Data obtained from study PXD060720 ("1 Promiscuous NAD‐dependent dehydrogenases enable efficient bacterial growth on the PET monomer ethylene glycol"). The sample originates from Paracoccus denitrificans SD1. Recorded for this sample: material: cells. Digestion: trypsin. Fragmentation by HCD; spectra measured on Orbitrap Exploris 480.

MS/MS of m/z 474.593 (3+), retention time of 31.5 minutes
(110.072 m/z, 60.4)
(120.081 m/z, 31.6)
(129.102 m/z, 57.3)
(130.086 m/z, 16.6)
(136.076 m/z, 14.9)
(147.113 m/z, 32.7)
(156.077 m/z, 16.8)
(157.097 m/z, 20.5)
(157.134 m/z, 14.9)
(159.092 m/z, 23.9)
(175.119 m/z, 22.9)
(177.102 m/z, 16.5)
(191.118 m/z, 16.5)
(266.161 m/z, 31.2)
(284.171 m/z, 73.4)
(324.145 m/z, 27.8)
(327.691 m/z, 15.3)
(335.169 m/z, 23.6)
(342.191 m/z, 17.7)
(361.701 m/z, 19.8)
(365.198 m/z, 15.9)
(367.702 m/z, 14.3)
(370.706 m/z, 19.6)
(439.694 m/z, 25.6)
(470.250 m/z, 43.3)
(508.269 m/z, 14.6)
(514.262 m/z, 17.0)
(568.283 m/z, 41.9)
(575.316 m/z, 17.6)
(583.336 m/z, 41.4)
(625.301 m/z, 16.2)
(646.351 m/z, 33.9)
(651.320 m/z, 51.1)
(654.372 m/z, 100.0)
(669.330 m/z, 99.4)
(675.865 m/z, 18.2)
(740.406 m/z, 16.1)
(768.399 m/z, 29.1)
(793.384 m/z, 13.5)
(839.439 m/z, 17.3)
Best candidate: ANRPETVALWHK
Reliability: 0.99
Also possible: none close
PTMs: none
Calculated monoisotopic mass: 1420.7575 Da
Explained intensity: 71%
Backbone bonds with an ion: 9 of 11
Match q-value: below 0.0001
Source protein: 2-methylcitrate dehydratase (Pden_1348, A1B1Q8)
Taxon: Paracoccus denitrificans
Measured neutral mass: 1420.757 Da
Stretches of unproven order: N2-R3, P4-E5
Assigned peaks: 110.072 is imm(H); 129.102 is y1-H2O; 130.086 is y1-NH3; 147.113 is y1; 159.092 is imm(W); 266.161 is y2-H2O; 284.171 is y2; 324.145 is WH internal; 327.691 is y5^2; 335.169 is b6^2; 342.191 is b3; 470.250 is y3; 508.269 is ALWH internal; 568.283 is b5; 583.336 is y4; 651.320 is b6-H2O; 654.372 is y5; 669.330 is b6; 675.865 is y11^2; 740.406 is a7; 768.399 is b7; 839.439 is b8